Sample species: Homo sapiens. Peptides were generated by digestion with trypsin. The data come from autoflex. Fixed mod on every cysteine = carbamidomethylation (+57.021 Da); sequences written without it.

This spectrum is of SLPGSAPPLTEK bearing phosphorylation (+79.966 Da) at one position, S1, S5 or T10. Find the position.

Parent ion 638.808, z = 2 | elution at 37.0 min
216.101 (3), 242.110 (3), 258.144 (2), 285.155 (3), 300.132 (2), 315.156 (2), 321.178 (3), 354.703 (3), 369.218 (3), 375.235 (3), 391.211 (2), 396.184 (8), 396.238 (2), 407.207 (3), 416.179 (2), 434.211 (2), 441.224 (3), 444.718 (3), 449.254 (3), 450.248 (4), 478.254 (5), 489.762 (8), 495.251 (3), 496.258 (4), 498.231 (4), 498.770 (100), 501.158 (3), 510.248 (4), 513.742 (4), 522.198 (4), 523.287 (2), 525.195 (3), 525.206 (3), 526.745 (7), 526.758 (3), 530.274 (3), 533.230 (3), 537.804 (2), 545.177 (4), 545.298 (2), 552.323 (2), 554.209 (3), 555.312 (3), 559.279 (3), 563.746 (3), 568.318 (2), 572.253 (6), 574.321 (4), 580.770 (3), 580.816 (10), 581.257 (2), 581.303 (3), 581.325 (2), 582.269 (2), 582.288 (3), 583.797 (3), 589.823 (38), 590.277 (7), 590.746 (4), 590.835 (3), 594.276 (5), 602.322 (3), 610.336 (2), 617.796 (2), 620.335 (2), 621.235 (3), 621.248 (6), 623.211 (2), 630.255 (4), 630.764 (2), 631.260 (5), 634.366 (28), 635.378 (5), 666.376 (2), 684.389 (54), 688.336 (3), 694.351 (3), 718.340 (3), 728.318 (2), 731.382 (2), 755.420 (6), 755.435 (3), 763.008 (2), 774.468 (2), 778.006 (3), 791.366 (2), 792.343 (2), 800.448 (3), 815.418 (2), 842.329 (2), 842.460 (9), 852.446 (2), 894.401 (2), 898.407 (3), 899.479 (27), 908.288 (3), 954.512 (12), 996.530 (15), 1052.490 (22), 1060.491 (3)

S1 is the site: S[Phospho]LPGSAPPLTEK. When tested against y10^2 at 498.770, y9 at 899.479 and y10 at 996.530, the placement at S1 holds and the placement at S5 does not. ion(s): y10^2 at 498.770, y6 at 684.389 and y9 at 899.479 | fits: S1 | does not fit: T10.

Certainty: 0.99
Assigned peaks: 684.389 y6, 755.435 y7, 842.460 y8, 899.479 y9, 450.248 y9^2, 996.530 y10, 498.770 y10^2, 555.312 y11^2, 522.198 b5, 258.144 y2-H2O, 666.376 y6-H2O, 369.218 y7-H2O^2, 489.762 y10-H2O^2, 495.251 b6-H3PO4, 589.823 prec-H3PO4^2